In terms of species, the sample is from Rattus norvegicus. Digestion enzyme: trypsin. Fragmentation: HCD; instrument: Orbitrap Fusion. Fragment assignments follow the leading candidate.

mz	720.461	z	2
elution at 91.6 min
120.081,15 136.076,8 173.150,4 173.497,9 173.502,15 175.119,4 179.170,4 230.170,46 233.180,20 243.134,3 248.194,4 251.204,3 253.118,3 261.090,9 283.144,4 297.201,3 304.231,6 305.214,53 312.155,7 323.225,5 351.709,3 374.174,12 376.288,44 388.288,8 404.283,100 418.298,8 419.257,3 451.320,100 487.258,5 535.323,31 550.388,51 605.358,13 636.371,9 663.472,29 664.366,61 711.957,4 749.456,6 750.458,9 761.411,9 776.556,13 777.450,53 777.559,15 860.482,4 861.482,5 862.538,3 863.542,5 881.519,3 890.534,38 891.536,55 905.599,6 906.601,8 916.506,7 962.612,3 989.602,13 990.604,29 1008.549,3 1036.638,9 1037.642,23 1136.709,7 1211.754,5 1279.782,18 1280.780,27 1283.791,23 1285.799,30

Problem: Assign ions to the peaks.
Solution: [(451.32, "y(1)"), (550.39, "y(2)"), (663.47, "y(3)"), (776.56, "y(4)"), (905.60, "y(5)"), (1036.64, "y(6)"), (404.28, "b(1)"), (535.32, "b(2)"), (664.37, "b(3)"), (777.45, "b(4)"), (890.53, "b(5)"), (989.60, "b(6)"), (376.29, "a(1)"), (636.37, "a(3)"), (749.46, "a(4)"), (862.54, "a(5)"), (243.13, "int(EL)"), (261.09, "int(ME)"), (374.17, "int(MEL)"), (487.26, "int(MELL)"), (305.21, "cleaved tag")]

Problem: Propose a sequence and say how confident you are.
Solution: (tmtpro)-VMELLVK(tmtpro)
Reliability: near certain
Other possibilities: none

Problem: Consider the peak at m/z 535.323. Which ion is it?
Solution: The signal at m/z 535.323 is annotated b(2): the first 2 residues (VM), charge 1+.

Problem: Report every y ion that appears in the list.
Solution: y1, y2, y3, y4, y5 and y6.

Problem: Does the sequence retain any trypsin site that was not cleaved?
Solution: The peptide contains none.

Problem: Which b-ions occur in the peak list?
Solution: b1, b2, b3, b4, b5 and b6.